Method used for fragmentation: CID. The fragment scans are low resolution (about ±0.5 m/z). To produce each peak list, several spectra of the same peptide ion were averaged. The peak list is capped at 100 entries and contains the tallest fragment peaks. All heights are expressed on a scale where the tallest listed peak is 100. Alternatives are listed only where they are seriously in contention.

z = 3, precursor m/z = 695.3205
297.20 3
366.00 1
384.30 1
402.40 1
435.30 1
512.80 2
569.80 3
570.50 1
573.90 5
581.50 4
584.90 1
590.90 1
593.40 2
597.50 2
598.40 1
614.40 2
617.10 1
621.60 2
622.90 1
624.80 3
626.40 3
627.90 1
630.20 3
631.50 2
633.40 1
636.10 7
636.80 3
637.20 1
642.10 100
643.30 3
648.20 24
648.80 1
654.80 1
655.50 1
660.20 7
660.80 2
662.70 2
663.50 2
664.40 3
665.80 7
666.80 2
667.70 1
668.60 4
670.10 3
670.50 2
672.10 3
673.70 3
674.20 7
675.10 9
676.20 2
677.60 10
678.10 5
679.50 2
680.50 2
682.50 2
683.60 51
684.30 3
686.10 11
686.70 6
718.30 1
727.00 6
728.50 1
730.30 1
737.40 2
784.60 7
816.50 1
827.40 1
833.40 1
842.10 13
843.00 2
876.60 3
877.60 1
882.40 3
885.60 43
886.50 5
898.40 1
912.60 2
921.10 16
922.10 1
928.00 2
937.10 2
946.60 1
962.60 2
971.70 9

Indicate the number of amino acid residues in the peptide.
It has 19 residues.

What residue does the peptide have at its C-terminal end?
Arginine [R].

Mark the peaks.
569.80 y9++, 593.40 y5+, 626.40 y10++, 642.10 y17-H2O+++, 648.20 y17+++, 677.60 b13++, 727.00 y12++, 784.60 y13++, 842.10 y14++, 885.60 y15++, 921.10 y16++, 971.70 y17++

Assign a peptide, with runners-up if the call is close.
#1 AATASDDNSINFFHGTPYR, probability 0.99

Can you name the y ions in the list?
y5, y9, y10, y12, y13, y14, y15, y16 and y17.